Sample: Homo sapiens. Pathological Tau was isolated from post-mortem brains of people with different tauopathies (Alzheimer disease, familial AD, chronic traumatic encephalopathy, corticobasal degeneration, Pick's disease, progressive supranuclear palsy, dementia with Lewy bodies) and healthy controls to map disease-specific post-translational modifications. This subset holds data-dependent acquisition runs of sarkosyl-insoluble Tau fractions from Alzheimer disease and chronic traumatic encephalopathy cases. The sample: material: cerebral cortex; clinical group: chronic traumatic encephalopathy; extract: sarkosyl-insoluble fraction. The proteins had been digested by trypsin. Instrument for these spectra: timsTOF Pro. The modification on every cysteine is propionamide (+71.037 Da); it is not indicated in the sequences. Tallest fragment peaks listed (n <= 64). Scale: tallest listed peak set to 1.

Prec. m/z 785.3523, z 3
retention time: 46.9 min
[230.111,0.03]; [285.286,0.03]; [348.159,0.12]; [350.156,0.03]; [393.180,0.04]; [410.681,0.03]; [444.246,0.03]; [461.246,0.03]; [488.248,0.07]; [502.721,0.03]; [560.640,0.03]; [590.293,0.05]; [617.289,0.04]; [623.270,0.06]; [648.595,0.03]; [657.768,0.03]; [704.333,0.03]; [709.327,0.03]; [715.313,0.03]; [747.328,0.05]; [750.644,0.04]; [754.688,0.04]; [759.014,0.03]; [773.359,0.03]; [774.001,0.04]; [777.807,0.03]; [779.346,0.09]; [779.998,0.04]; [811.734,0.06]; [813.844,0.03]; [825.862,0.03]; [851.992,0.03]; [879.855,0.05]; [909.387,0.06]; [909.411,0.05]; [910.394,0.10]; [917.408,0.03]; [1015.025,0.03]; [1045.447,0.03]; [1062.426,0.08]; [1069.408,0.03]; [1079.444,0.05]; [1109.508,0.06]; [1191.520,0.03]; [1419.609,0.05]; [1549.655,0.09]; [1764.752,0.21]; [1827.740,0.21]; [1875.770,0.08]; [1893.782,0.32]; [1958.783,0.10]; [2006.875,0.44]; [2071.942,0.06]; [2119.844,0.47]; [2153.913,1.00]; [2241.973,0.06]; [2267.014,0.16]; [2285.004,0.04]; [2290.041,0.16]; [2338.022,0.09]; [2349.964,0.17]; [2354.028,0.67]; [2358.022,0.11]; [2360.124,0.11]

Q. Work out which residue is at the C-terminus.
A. R, that is, arginine.

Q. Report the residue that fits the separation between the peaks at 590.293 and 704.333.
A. Observed difference: 114.040. Matching residue: asparagine (N). Residue mass: 114.043.

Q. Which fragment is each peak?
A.
  488.25 y4+
  617.29 y5+ +E
  909.39 y7+ +YE
  1109.51 y9+ +SI
  1549.66 y12+ +ECH
  825.86 y13++ +T
  1764.75 y14+ +N
  1893.78 y15+ +E
  2006.88 y16+ +L
  2153.91 y17+ +M(ox)
  2267.01 y18+ +L
  348.16 b3+ +SLM(ox)
  461.25 b4+ +L
  590.29 b5+ +E
  704.33 b6+ +N
  623.27 b10++
  1875.77 y15-H2O+
  917.41 b8-NH3+
  657.77 b11-H2O++
  779.35 parent-H2O+++
  2354.03 parent+

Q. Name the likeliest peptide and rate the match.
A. SLM(ox)LENTECHSIYEESPER
Confidence in the match: 0.99

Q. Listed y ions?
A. y4, y5, y7, y9, y12, y13, y14, y15, y16, y17 and y18.